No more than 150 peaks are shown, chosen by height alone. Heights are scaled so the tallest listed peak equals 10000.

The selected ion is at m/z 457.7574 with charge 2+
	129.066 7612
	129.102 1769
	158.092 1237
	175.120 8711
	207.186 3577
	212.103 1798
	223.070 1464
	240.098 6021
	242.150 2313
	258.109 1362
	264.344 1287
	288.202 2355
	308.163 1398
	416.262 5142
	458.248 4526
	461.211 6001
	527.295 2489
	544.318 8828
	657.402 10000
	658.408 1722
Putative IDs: {"EQLQQLR": "weak, 55%", "QELQQLR": "very weak, 30%"}
Peak labels for the leading candidate: 158.09 = y1-NH3; 175.12 = y1; 240.10 = b2-H2O; 242.15 = int QL; 258.11 = b2; 288.20 = y2; 416.26 = y3; 527.30 = y4-NH3; 544.32 = y4; 657.40 = y5; 658.41 = y5+i

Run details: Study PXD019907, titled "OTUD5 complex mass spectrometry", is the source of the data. The sample was sourced from Homo sapiens. The sample was digested using trypsin. Run on Q Exactive HF, fragmented with HCD.